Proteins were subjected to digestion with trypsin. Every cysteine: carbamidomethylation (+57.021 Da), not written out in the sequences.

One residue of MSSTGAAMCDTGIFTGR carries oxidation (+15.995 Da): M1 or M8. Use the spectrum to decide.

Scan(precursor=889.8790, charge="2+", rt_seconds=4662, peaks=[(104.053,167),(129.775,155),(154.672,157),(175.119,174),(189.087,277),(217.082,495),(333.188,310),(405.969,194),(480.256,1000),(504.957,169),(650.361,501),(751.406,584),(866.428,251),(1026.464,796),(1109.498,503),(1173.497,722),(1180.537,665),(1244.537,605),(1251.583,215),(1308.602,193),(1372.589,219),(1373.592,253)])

Localized to M8: MSSTGAAM[Oxidation]CDTGIFTGR. Ion(s) y10 at 1173.497, y11 at 1244.537 and y13 at 1372.589: match for M8, no match for M1.

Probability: 0.99
Annotation:
175.119 y1
333.188 y3
480.256 y4
650.361 y6
751.406 y7
866.428 y8
1026.464 y9
1173.497 y10
1244.537 y11
1372.589 y13
1109.498 y10-CH4SO
1180.537 y11-CH4SO
1251.583 y12-CH4SO
1308.602 y13-CH4SO
189.087 int(ST)
217.082 int(DT)
104.053 imm(M)
1373.592 y13 isotope